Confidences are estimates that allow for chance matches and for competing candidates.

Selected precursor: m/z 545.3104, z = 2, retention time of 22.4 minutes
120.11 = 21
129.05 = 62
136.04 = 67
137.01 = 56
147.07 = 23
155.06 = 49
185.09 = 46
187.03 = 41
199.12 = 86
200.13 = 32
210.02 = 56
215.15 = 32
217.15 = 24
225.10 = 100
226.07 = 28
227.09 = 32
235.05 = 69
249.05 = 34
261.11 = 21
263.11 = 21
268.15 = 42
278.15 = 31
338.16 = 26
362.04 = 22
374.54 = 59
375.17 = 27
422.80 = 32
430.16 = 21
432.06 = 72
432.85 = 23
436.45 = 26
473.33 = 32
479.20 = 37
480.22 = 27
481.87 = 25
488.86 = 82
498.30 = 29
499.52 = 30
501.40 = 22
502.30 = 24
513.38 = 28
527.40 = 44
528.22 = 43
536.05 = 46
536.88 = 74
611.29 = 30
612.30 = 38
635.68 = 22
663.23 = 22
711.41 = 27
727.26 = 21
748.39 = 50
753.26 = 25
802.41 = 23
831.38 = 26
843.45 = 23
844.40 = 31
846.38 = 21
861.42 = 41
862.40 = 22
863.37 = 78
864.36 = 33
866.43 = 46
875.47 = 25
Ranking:
- LLDHLQNTK(+8.01): almost certain
Chemical formula: C41[13C]6H80N12[15N]2O15
Calculated monoisotopic mass: 1088.6070 Da
Explained intensity: 24%
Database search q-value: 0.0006
Protein match: ATP-dependent RNA helicase HAS1 (HAS1, Q03532)
Position in protein: 175-183
Measured neutral mass: 1088.606 Da
Annotated peaks:
155.06: y1
199.12: a2
227.09: b2
479.20: b4
488.86: y8++
498.30: y4
536.05: precursor-H2O++
611.29: y5
748.39: y6
846.38: y7-NH3
863.37: y7
864.36: y7 isotope

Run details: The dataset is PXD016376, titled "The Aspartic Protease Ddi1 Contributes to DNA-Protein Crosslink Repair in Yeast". Source species: Saccharomyces cerevisiae. Chromatin pellets in 8 M urea, reduced/alkylated, Benzonase plus LysC then trypsin digestion, C18 desalting; 50 cm C18 nano-LC (nLC1000) on Orbitrap Fusion, HCD/EThcD fragmentation, ion-trap MS/MS, SILAC quantification. Sample conditions: material: chromatin fraction. The digestion used trypsin. These are HCD spectra acquired on Orbitrap Fusion. Fragment masses are of low resolution, good to about 0.5 m/z.